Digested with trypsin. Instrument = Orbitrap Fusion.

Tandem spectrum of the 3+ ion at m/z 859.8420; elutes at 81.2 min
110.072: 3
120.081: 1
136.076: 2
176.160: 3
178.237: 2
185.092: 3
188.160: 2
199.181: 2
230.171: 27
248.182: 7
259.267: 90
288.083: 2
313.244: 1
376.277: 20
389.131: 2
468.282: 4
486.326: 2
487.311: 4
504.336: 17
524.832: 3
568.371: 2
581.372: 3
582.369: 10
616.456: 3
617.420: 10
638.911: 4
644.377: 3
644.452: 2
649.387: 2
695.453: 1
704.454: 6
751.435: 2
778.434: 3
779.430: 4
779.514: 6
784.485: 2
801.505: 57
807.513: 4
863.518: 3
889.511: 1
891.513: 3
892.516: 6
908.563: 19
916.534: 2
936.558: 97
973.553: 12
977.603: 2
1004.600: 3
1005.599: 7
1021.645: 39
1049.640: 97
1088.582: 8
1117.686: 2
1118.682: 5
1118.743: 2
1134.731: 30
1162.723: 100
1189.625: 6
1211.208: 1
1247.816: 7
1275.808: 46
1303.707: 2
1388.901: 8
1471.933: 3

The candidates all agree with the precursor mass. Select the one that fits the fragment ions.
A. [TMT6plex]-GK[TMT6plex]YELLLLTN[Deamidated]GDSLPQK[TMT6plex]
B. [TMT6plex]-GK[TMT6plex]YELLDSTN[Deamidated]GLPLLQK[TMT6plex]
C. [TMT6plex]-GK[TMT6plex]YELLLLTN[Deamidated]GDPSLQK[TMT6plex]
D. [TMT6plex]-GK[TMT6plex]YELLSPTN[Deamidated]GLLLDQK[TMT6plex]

The peptide is [TMT6plex]-GK[TMT6plex]YELLLLTN[Deamidated]GDPSLQK[TMT6plex] (C).

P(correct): 0.99
Explained peaks: 136.076: immonium Y | 185.092: internal-PS | 230.171: cleaved tag | 288.083: internal-N[Deamidated]GD | 376.277: y(1) | 389.131: internal-TN[Deamidated]GD | 486.326: y(2)-H2O | 487.311: y(2)-NH3 | 504.336: y(2) | 616.456: a(2) | 617.420: y(3) | 644.452: b(2) | 704.454: y(4) | 779.514: a(3) | 784.485: y(5)-NH3 | 801.505: y(5) | 807.513: b(3) | 908.563: a(4) | 916.534: y(6) | 936.558: b(4) | 973.553: y(7) | 1021.645: a(5) | 1049.640: b(5) | 1088.582: y(8) | 1134.731: a(6) | 1162.723: b(6) | 1189.625: y(9) | 1247.816: a(7) | 1275.808: b(7) | 1388.901: b(8) | 1471.933: b(9)-H2O